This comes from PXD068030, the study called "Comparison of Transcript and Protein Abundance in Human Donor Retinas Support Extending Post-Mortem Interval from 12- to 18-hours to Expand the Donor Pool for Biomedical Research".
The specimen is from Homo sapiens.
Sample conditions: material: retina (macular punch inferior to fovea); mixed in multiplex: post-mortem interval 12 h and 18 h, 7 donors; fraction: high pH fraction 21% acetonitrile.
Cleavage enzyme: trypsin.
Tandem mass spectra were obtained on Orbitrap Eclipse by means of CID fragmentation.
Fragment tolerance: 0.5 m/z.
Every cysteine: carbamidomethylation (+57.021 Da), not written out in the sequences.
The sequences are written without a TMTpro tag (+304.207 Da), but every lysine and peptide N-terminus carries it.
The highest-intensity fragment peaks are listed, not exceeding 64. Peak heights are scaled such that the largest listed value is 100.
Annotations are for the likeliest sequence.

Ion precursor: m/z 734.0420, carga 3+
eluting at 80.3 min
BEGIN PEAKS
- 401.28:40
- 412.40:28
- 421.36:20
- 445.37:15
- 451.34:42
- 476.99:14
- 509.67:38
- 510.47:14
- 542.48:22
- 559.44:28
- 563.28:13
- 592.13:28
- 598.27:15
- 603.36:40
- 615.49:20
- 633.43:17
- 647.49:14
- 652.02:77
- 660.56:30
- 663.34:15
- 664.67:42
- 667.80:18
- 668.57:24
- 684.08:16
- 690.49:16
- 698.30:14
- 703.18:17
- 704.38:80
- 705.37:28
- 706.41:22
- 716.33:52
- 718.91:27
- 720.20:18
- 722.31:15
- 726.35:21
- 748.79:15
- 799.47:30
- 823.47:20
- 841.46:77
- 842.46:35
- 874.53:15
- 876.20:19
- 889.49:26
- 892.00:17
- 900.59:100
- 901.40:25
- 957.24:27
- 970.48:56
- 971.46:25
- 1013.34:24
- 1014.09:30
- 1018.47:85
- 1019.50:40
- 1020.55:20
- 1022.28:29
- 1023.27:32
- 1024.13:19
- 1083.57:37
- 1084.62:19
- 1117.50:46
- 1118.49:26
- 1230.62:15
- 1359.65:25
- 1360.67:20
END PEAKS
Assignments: 401.28 is y_3, 603.36 is y_5, 704.38 is y_6, 841.46 is y_7, 421.36 is y_7^2, 970.48 is y_8, 1083.57 is y_9, 542.48 is y_9^2, 592.13 is y_10^2, 563.28 is b_2, 726.35 is b_3, 889.49 is b_4, 1018.47 is b_5, 1117.50 is b_6, 1230.62 is b_7, 1359.65 is b_8, 748.79 is b_9^2, 799.47 is b_10^2, 900.59 is b_12^2, 957.24 is b_13^2, 823.47 is y_7-H2O, 412.40 is y_7-H2O^2, 647.49 is y_11-H2O^2, 698.30 is a_3, 705.37 is y_6 isotope, 842.46 is y_7 isotope, 971.46 is y_8 isotope, 1019.50 is b_5 isotope, 1084.62 is y_9 isotope, 1118.49 is b_6 isotope, 1360.67 is b_8 isotope
Assignment: EEYYEVLEHTSDILR
Match probability: 99%
Modified residues: only the fixed ones
Calculated mass: 2199.1020 Da
Precursor mass error: +1.0 ppm
Explained intensity: 57%
From protein: Aryl-hydrocarbon-interacting protein-like 1 (AIPL1, Q9NZN9)
Position in protein: 244-258
Stretches of unproven order: E1-E2, S11-D12, L14-R15